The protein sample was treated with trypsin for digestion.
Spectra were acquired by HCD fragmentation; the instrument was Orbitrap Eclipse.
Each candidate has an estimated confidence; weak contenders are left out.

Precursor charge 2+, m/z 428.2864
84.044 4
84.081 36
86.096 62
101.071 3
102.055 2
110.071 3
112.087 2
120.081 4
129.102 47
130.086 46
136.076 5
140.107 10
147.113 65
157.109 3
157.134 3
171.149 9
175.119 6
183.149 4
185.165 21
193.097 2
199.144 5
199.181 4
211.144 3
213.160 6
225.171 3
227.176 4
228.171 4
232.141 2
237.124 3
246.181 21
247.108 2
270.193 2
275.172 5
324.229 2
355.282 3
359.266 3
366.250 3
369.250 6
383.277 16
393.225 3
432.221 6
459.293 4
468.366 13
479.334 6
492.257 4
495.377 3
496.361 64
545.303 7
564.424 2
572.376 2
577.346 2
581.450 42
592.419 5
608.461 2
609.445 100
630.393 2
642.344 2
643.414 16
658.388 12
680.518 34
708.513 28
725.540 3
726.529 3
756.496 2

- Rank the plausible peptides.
  VIALK(prop)AGK
Certainty: fairly confident, 90%

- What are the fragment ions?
  - 84.081: K-NH3 immonium
- 86.096: L/I immonium
- 129.102: y1-H2O
- 130.086: y1-NH3
- 147.113: y1
- 185.165: a2
- 213.160: b2
- 275.172: y3
- 369.250: internal ALK(prop)
- 459.293: y4
- 572.376: y5
- 643.414: y6
- 756.496: y7

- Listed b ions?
  b2.

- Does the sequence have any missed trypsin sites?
  None.

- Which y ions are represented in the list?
  y1, y3, y4, y5, y6 and y7.

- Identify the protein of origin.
  Clathrin heavy chain 2 (CLTCL1, P53675, Homo sapiens), residues 79 to 86 (not unique: other genes encoding it, 1).